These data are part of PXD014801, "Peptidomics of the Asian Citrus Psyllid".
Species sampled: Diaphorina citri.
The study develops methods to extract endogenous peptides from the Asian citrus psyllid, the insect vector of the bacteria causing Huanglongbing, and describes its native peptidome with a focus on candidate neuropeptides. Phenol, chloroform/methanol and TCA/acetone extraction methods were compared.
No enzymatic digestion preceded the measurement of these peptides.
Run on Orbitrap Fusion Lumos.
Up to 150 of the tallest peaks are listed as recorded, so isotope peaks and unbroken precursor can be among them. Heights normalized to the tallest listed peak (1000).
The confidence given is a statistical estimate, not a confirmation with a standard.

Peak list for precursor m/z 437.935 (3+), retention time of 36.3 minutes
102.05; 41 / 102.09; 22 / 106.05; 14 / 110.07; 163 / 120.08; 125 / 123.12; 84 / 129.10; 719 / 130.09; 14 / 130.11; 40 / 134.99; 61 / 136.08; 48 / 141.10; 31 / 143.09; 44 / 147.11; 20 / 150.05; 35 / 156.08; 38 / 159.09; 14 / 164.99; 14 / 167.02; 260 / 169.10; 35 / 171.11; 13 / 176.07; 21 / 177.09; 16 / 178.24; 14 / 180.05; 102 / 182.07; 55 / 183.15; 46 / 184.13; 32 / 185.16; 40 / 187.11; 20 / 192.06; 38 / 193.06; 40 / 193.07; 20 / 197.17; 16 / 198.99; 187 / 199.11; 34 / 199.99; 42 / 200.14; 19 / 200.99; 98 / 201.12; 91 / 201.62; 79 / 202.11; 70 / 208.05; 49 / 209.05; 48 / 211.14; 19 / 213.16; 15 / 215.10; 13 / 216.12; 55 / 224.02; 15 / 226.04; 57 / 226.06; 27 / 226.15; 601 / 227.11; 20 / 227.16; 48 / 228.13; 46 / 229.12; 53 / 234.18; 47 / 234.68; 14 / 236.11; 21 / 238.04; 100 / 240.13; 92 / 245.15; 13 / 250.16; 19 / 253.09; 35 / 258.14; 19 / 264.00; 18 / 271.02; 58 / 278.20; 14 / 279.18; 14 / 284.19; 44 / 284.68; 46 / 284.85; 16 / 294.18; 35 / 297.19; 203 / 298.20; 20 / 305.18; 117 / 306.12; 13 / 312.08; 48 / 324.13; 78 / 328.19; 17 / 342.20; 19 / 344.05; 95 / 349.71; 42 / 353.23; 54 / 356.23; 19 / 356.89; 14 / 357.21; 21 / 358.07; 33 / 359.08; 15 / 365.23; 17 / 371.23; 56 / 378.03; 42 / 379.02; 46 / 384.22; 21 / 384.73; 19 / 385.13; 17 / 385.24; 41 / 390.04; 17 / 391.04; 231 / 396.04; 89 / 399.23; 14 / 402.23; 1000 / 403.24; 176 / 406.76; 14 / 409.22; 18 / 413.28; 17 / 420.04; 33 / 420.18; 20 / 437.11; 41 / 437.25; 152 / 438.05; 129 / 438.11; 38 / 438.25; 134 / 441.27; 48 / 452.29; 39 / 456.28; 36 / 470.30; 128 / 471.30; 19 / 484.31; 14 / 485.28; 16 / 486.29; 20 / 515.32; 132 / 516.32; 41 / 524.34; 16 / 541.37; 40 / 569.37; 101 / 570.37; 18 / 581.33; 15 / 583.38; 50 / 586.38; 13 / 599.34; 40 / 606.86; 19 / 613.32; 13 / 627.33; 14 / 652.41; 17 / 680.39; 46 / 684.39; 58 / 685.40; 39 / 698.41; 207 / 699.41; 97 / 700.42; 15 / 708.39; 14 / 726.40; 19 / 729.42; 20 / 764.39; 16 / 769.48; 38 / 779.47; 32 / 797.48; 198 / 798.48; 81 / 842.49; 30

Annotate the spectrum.
y1 +S (106.05), y2 +A (177.09), y3 +K (305.18), y4 +P (402.23), y4++ (201.62), y5 +I (515.32), y7 +DV (729.42), y8 +L (842.49), y11++ +EKI (606.86), b2 +VE (229.12), b3 +K (357.21), b4 +I (470.30), b5 +L (583.38), b6 +D (698.41), b6++ (349.71), b7 +V (797.48), y4-H2O (384.22), b4-H2O (452.29), b6-H2O (680.39), b7-H2O (779.47), a2 (201.12), a7 (769.48), int. PKA (297.19), int. LDV (328.19), int. ILD (342.20), int. EKI (371.23), int. ILDV (441.27), int. EKIL (484.31), imm(E) (102.05), int. PKA iso1 (298.20), y4 iso1 (403.24), b4 iso1 (471.30), y5 iso1 (516.32), b6 iso1 (699.41), b6 iso2 (700.42), b7 iso1 (798.48)

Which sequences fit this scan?
VEKILDVIPKAS
P(correct): 99%

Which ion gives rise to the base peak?
m/z 402.23 corresponds to y4, i.e. the last 4 residues (PKAS), charge 1+.

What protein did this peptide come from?
Adenylate kinase isoenzyme 1-like (LOC103520645, A0A1S3DKY6), residues 112 to 123.

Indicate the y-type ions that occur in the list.
y1, y2, y3, y4, y5, y7, y8 and y11.